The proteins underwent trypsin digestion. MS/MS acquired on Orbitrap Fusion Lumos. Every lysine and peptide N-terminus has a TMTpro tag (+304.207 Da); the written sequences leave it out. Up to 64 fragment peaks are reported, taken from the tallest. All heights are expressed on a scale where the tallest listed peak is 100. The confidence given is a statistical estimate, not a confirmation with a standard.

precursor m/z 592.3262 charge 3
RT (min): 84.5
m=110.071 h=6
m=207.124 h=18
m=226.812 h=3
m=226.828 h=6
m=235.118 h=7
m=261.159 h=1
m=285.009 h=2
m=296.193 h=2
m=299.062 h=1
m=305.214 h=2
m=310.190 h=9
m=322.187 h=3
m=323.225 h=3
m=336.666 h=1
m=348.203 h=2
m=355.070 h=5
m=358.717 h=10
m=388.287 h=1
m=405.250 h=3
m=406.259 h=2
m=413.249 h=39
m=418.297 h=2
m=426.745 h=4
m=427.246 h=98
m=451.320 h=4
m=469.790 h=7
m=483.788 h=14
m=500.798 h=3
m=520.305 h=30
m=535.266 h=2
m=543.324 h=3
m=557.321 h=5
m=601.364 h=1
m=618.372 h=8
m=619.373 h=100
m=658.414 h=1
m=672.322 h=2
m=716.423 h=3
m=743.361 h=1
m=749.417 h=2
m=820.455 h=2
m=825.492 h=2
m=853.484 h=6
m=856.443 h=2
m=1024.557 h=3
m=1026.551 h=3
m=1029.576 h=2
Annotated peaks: 110.071 imm H | 305.214 intact tag | 336.666 y6^2 | 535.266 y5 | 618.372 b3 | 672.322 y6 | 743.361 y7 | 749.417 b4 | 820.455 b5 | 856.443 y8 | 1026.551 y10
Match: AELMAVLAHAGMTR
Confidence: high
Chemical formula: C70[13C]7H132N20[15N]2O21S2; Theoretical neutral mass: 1773.9554 Da; Mass error: +0.8 ppm; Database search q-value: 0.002; Neutral mass: 1773.957 Da; Order taken from the database: A1-L3, A10-R14